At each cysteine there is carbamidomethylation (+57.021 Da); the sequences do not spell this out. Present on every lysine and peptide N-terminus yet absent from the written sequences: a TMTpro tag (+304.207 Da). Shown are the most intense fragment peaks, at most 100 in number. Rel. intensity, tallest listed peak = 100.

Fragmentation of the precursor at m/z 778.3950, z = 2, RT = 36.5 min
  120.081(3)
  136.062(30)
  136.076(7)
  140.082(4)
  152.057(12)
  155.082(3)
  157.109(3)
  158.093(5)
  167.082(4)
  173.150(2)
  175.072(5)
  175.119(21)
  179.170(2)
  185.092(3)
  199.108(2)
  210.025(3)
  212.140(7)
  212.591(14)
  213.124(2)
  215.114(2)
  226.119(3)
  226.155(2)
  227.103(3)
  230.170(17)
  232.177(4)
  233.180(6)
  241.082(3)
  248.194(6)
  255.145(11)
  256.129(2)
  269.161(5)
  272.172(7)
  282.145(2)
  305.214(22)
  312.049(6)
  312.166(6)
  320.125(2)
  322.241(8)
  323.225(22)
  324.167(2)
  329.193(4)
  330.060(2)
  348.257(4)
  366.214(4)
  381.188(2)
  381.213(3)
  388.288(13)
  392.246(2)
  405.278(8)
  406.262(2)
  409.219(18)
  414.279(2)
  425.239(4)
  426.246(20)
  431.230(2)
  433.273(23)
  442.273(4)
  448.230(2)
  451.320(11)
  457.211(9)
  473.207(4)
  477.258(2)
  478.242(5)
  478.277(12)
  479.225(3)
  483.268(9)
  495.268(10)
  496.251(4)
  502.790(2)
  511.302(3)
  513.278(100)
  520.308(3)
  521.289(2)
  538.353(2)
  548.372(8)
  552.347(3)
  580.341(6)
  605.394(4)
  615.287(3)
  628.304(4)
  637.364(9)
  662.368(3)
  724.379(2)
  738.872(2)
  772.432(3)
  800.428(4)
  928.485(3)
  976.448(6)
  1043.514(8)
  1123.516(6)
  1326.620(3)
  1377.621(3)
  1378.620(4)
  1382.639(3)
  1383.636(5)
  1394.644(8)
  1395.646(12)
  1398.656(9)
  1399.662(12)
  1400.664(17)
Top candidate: QFGYQDSPGPR [0.99]
Molecular formula: C63[13C]7H103N17[15N]2O21; Calculated monoisotopic mass: 1554.7751 Da; Mass error: +0.2 ppm; Explained intensity: 46%; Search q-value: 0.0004; Taxon: Mus musculus; Precursor neutral mass: 1554.775 Da; Stretches of unproven order: none
Fragment assignments:
m/z 175.119: y1
m/z 272.172: y2
m/z 329.193: y3
m/z 426.246: y4
m/z 513.278: y5
m/z 628.304: y6
m/z 976.448: y9
m/z 1123.516: y10
m/z 433.273: b1
m/z 580.341: b2
m/z 637.364: b3
m/z 800.428: b4
m/z 928.485: b5
m/z 1043.514: b6
m/z 157.109: y1-H2O
m/z 158.093: y1-NH3
m/z 255.145: y2-NH3
m/z 312.166: y3-NH3
m/z 409.219: y4-NH3
m/z 495.268: y5-H2O
m/z 496.251: y5-NH3
m/z 405.278: a1
m/z 552.347: a2
m/z 772.432: a4
m/z 155.082: internal-PG
m/z 167.082: internal-SP-H2O
m/z 185.092: internal-SP
m/z 120.081: imm(F)
m/z 136.076: imm(Y)
m/z 305.214: cleaved tag

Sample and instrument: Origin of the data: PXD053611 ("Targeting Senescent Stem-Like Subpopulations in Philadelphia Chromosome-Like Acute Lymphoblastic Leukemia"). The sample was sourced from Mus musculus. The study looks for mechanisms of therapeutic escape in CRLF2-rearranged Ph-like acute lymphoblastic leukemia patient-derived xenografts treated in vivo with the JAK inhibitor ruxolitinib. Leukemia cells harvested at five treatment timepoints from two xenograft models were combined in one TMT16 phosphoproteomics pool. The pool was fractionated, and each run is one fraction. Proteolysis was carried out with trypsin. Instrument: Q Exactive HF; fragmentation: HCD.